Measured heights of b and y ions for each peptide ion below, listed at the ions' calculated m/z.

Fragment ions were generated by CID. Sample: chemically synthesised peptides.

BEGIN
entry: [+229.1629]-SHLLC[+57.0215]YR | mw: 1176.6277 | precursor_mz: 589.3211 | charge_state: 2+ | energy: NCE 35
mz[175.119] = 11 (y1)
mz[306.152] = 23 (y4^2)
mz[317.202] = 25 (b1)
mz[338.182] = 11 (y2)
mz[340.718] = 9 (b4^2)
mz[420.734] = 36 (b5^2)
mz[431.224] = 13 (y6^2)
mz[454.261] = 38 (b2)
mz[498.213] = 19 (y3)
mz[502.265] = 14 (b6^2)
mz[567.345] = 100 (b3)
mz[611.297] = 31 (y4)
mz[680.429] = 63 (b4)
mz[724.381] = 32 (y5)
mz[840.460] = 26 (b5)
mz[861.440] = 43 (y6)
mz[1003.523] = 23 (b6)
END

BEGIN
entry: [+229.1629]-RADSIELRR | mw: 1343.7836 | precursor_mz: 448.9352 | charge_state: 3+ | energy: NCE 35
mz[175.119] = 50 (y1)
mz[193.639] = 5 (b1^2)
mz[222.656] = 17 (y3^2)
mz[229.158] = 2 (b2^2)
mz[286.671] = 95 (b3^2)
mz[287.177] = 21 (y4^2)
mz[330.187] = 10 (b4^2)
mz[331.220] = 5 (y2)
mz[386.271] = 10 (b1)
mz[387.235] = 62 (y6^2)
mz[444.304] = 2 (y3)
mz[451.251] = 5 (b6^2)
mz[457.308] = 2 (b2)
mz[480.267] = 2 (y8^2)
mz[507.793] = 10 (b7^2)
mz[572.335] = 36 (b3)
mz[573.347] = 12 (y4)
mz[585.843] = 100 (b8^2)
mz[773.463] = 17 (y6)
mz[901.494] = 7 (b6)
END

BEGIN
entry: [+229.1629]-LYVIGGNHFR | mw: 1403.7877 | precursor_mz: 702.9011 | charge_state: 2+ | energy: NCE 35
mz[315.659] = 21 (y5^2)
mz[322.187] = 6 (y2)
mz[343.254] = 52 (b1)
mz[344.170] = 15 (y6^2)
mz[450.246] = 2 (y8^2)
mz[459.246] = 9 (y3)
mz[506.318] = 68 (b2)
mz[531.778] = 2 (y9^2)
mz[542.311] = 26 (b8^2)
mz[573.289] = 20 (y4)
mz[605.386] = 78 (b3)
mz[615.845] = 20 (b9^2)
mz[630.311] = 17 (y5)
mz[687.332] = 89 (y6)
mz[718.470] = 35 (b4)
mz[775.492] = 14 (b5)
mz[800.416] = 73 (y7)
mz[832.513] = 10 (b6)
mz[899.485] = 52 (y8)
mz[946.556] = 33 (b7)
mz[1062.548] = 100 (y9)
mz[1083.615] = 16 (b8)
mz[1230.683] = 20 (b9)
END

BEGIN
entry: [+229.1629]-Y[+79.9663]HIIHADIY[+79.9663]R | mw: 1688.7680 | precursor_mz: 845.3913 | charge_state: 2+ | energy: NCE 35
mz[359.152] = 1 (y5^2)
mz[418.149] = 11 (y2)
mz[473.200] = 22 (b1)
mz[487.247] = 3 (b5^2)
mz[522.765] = 1 (b6^2)
mz[531.233] = 69 (y3)
mz[540.766] = 4 (y8^2)
mz[580.279] = 6 (b7^2)
mz[609.295] = 2 (y9^2)
mz[610.259] = 19 (b2)
mz[636.821] = 11 (b8^2)
mz[646.260] = 22 (y4)
mz[717.297] = 32 (y5)
mz[723.343] = 35 (b3)
mz[758.335] = 8 (b9^2)
mz[836.427] = 100 (b4)
mz[854.356] = 40 (y6)
mz[967.440] = 24 (y7)
mz[973.486] = 33 (b5)
mz[1044.523] = 21 (b6)
mz[1080.524] = 18 (y8)
mz[1159.550] = 74 (b7)
mz[1217.583] = 20 (y9)
mz[1272.634] = 10 (b8)
mz[1515.664] = 8 (b9)
END

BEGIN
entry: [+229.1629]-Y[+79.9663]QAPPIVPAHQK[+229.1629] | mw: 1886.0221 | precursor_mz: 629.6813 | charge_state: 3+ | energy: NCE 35
mz[321.200] = 34 (y3^2)
mz[356.719] = 5 (y4^2)
mz[376.276] = 18 (y1)
mz[405.245] = 100 (y5^2)
mz[454.779] = 43 (y6^2)
mz[473.200] = 2 (b1)
mz[504.334] = 28 (y2)
mz[559.848] = 3 (y8^2)
mz[601.258] = 8 (b2)
mz[608.374] = 21 (y9^2)
mz[641.393] = 10 (y3)
mz[643.893] = 2 (y10^2)
mz[672.296] = 44 (b3)
mz[692.355] = 3 (b10^2)
mz[712.430] = 6 (y4)
mz[756.384] = 6 (b11^2)
mz[769.348] = 13 (b4)
mz[809.483] = 56 (y5)
mz[866.401] = 7 (b5)
mz[908.552] = 3 (y6)
mz[979.485] = 23 (b6)
mz[1078.554] = 40 (b7)
mz[1246.643] = 2 (b9)
END

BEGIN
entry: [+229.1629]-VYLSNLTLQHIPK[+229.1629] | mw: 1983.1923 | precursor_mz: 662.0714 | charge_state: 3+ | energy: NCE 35
mz[362.239] = 6 (y4^2)
mz[376.276] = 40 (y1)
mz[473.328] = 100 (y2)
mz[492.302] = 1 (b2)
mz[586.413] = 18 (y3)
mz[605.386] = 3 (b3)
mz[646.898] = 4 (y9^2)
mz[690.414] = 17 (y10^2)
mz[692.418] = 3 (b4)
mz[699.901] = 77 (b10^2)
mz[723.471] = 19 (y4)
mz[756.443] = 70 (b11^2)
mz[804.969] = 47 (b12^2)
mz[806.461] = 5 (b5)
mz[828.488] = 3 (y12^2)
mz[851.530] = 1 (y5)
mz[919.545] = 4 (b6)
mz[1020.593] = 5 (b7)
mz[1133.677] = 4 (b8)
mz[1261.735] = 10 (b9)
END

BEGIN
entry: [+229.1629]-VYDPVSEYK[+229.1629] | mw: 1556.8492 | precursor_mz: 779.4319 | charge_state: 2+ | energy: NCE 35
mz[329.239] = 9 (b1)
mz[376.276] = 5 (y1)
mz[492.302] = 7 (b2)
mz[607.329] = 100 (b3)
mz[668.382] = 3 (y3)
mz[704.382] = 1 (b4)
mz[755.414] = 8 (y4)
mz[803.450] = 3 (b5)
mz[854.482] = 1 (y5)
mz[890.482] = 1 (b6)
mz[951.535] = 91 (y6)
mz[1019.525] = 6 (b7)
mz[1066.562] = 6 (y7)
mz[1182.588] = 2 (b8)
mz[1229.625] = 11 (y8)
END

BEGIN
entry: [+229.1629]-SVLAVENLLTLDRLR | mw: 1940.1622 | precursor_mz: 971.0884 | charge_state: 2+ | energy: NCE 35
mz[288.203] = 15 (y2)
mz[317.202] = 24 (b1)
mz[416.271] = 56 (b2)
mz[444.304] = 68 (y3)
mz[500.319] = 3 (y8^2)
mz[529.355] = 100 (b3)
mz[557.341] = 18 (y9^2)
mz[559.331] = 6 (y4)
mz[600.392] = 85 (b4)
mz[671.396] = 15 (y11^2)
mz[672.415] = 9 (y5)
mz[699.460] = 71 (b5)
mz[706.915] = 9 (y12^2)
mz[763.457] = 12 (y13^2)
mz[773.463] = 9 (y6)
mz[812.991] = 15 (y14^2)
mz[827.490] = 62 (b13^2)
mz[828.503] = 97 (b6)
mz[884.033] = 74 (b14^2)
mz[886.547] = 15 (y7)
mz[942.546] = 91 (b7)
mz[999.631] = 21 (y8)
mz[1055.630] = 59 (b8)
mz[1113.674] = 38 (y9)
mz[1168.714] = 41 (b9)
mz[1242.716] = 18 (y10)
mz[1269.762] = 15 (b10)
mz[1341.785] = 9 (y11)
mz[1382.846] = 6 (b11)
mz[1412.822] = 6 (y12)
mz[1497.873] = 100 (b12)
mz[1525.906] = 3 (y13)
mz[1653.974] = 9 (b13)
mz[1767.058] = 29 (b14)
END